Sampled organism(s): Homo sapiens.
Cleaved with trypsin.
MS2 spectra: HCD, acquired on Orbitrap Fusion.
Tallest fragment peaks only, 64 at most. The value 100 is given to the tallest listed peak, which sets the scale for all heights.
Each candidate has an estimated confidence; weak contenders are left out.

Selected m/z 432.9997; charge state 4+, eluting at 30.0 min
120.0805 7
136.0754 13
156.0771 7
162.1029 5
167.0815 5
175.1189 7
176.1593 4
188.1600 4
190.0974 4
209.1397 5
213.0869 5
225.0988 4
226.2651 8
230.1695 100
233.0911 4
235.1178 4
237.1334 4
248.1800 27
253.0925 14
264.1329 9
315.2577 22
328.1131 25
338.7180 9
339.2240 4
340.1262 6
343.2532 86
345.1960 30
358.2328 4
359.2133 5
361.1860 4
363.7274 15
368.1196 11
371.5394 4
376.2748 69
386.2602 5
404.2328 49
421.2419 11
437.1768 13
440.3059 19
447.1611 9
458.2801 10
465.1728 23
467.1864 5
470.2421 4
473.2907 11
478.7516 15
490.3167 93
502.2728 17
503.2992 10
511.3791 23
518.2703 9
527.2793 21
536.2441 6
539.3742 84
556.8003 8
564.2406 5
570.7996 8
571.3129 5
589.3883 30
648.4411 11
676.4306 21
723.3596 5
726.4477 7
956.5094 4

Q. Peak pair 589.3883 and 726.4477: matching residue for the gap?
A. Observed difference: 137.0594. Matching residue: histidine (H). Residue mass: 137.0589.

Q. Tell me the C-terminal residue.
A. K = lysine.

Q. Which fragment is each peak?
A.
  376.27 y1
  490.32 y2
  589.39 y3
  726.45 y4
  363.73 y4++
  421.24 y5++
  956.51 y6
  478.75 y6++
  527.28 y7++
  343.25 b1
  440.31 b2
  539.37 b3
  676.43 b4
  338.72 b4++
  502.27 b7++
  570.80 b8++
  473.29 y2-NH3
  470.24 y6-NH3++
  518.27 y7-H2O++
  315.26 a1
  511.38 a3
  648.44 a4
  209.14 internal VH-CO
  213.09 internal PN[+0.9840]
  225.10 internal DH-CO
  235.12 internal HP
  237.13 internal VH
  253.09 internal DH
  328.11 internal PN[+0.9840]D
  368.12 internal N[+0.9840]DH
  465.17 internal HPN[+0.9840]D
  467.19 internal N[+0.9840]DHV
  564.24 internal PN[+0.9840]DHV
  230.17 tag ion

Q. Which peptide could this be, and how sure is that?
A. [+229.1629]-IPVHPN[+0.9840]DHVNK[+229.1629] (confidence 0.98)